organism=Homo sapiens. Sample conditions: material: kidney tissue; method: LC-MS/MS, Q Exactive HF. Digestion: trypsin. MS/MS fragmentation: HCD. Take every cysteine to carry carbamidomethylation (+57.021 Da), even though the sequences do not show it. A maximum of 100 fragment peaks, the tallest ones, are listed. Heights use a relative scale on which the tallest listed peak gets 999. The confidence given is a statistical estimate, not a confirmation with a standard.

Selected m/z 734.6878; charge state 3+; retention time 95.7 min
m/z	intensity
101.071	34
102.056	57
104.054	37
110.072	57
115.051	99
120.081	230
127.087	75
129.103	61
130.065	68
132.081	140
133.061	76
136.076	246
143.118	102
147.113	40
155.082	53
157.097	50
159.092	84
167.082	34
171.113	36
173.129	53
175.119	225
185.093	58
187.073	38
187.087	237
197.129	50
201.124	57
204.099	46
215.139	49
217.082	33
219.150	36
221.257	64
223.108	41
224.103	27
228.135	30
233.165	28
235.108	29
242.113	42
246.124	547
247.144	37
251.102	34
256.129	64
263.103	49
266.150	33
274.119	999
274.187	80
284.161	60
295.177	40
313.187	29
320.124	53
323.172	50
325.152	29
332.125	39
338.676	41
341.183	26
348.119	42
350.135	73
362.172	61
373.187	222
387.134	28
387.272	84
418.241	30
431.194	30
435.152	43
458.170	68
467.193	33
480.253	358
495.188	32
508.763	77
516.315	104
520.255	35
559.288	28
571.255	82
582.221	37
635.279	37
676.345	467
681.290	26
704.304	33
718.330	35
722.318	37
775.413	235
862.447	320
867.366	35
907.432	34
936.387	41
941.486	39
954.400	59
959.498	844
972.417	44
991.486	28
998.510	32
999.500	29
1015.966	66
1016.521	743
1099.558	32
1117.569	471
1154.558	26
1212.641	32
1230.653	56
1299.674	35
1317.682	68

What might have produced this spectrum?
SWVFDSYSLTGPSVCELVR (99%)

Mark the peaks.
m/z 175.119: y1+
m/z 274.187: y2+
m/z 387.272: y3+
m/z 516.315: y4+
m/z 676.345: y5+
m/z 338.676: y5++
m/z 775.413: y6+
m/z 862.447: y7+
m/z 959.498: y8+
m/z 480.253: y8++
m/z 1016.521: y9+
m/z 508.763: y9++
m/z 1117.569: y10+
m/z 559.288: y10++
m/z 1230.653: y11+
m/z 1317.682: y12+
m/z 274.119: b2+
m/z 373.187: b3+
m/z 520.255: b4+
m/z 635.279: b5+
m/z 722.318: b6+
m/z 972.417: b8+
m/z 941.486: y8-H2O+
m/z 998.510: y9-H2O+
m/z 999.500: y9-NH3+
m/z 1099.558: y10-H2O+
m/z 1212.641: y11-H2O+
m/z 1299.674: y12-H2O+
m/z 704.304: b6-H2O+
m/z 867.366: b7-H2O+
m/z 954.400: b8-H2O+
m/z 246.124: a2+
m/z 127.087: internal GP-CO
m/z 155.082: internal GP
m/z 157.097: internal PS-CO
m/z 167.082: internal PS-H2O
m/z 173.129: internal SL-CO
m/z 185.093: internal PS
m/z 197.129: internal LT-H2O
m/z 201.124: internal SL
m/z 215.139: internal LT
m/z 219.150: internal VF-CO
m/z 223.108: internal SY-CO
m/z 224.103: internal GPS-H2O
m/z 235.108: internal FD-CO
m/z 242.113: internal GPS
m/z 247.144: internal VF
m/z 251.102: internal SY
m/z 256.129: internal TGP
m/z 263.103: internal FD
m/z 266.150: internal PSV-H2O
m/z 284.161: internal PSV
m/z 332.125: internal FDS-H2O
m/z 341.183: internal GPSV
m/z 350.135: internal FDS
m/z 362.172: internal VFD
m/z 102.056: E immonium
m/z 120.081: F immonium
m/z 136.076: Y immonium
m/z 159.092: W immonium

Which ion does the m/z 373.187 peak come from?
You are looking at b3+ at m/z 373.187, which corresponds to the first 3 residues (SWV), charge 1+.

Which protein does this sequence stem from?
Glutamine amidotransferase-like class 1 domain-containing protein 1 (GATD1, Q8NB37), residues 140 to 158.